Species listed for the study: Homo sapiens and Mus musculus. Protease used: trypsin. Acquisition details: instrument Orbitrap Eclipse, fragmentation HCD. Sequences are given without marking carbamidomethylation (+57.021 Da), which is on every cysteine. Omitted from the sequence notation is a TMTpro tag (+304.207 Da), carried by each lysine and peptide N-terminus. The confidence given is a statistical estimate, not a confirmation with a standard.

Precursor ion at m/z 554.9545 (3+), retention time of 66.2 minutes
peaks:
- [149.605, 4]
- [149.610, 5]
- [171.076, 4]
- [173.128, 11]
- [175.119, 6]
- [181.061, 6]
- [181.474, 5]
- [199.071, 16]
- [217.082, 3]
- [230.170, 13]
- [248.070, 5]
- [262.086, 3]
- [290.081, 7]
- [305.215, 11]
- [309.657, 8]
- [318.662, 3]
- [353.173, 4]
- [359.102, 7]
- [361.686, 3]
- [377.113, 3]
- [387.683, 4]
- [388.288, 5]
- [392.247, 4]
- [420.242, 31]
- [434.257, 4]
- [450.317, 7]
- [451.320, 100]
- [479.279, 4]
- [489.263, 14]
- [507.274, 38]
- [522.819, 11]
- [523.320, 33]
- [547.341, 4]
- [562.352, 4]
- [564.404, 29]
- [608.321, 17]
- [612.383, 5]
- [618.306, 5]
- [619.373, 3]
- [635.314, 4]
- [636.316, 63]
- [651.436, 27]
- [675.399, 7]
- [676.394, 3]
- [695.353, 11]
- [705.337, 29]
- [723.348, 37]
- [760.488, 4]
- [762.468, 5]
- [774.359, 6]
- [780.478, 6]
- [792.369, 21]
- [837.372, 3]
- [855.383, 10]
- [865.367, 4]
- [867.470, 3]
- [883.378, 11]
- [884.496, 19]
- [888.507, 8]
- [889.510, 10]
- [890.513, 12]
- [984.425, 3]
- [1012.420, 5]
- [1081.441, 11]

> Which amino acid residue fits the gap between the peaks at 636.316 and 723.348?
With a residue mass of 87.032, serine (S) matches the gap of 87.032.

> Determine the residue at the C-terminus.
Lysine, K.

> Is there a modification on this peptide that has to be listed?
Negative.

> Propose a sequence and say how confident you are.
1. DSESCESLK: 99%

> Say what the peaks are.
y(1) 451.320
y(2) 564.404
y(3) 651.436
y(4) 780.478
b(1) 420.242
b(2) 507.274
b(3) 636.316
b(4) 723.348
b(5) 883.378
b(6) 1012.420
y(4)-H2O 762.468
b(2)-H2O 489.263
b(3)-H2O 618.306
b(4)-H2O 705.337
b(5)-H2O 865.367
b(7)-H2O 1081.441
a(1) 392.247
a(2) 479.279
a(3) 608.321
a(4) 695.353
a(5) 855.383
a(6) 984.425
int SE-H2O 199.071
int SE 217.082
int SC 248.070
int CE-CO 262.086
int CE 290.081
int ESC-H2O 359.102
int ESC 377.113
whole tag 305.215

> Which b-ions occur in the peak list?
b1, b2, b3, b4, b5 and b6.

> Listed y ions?
y1, y2, y3 and y4.

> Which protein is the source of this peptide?
Phospholipid phosphatase-related protein type 4 (PLPPR4, Q7Z2D5, Homo sapiens), residues 669 to 677 (other genes whose proteins hold it: 1).

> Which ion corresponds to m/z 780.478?
The m/z 780.478 peak is y(4), meaning the last 4 residues (ESLK), charge 1+.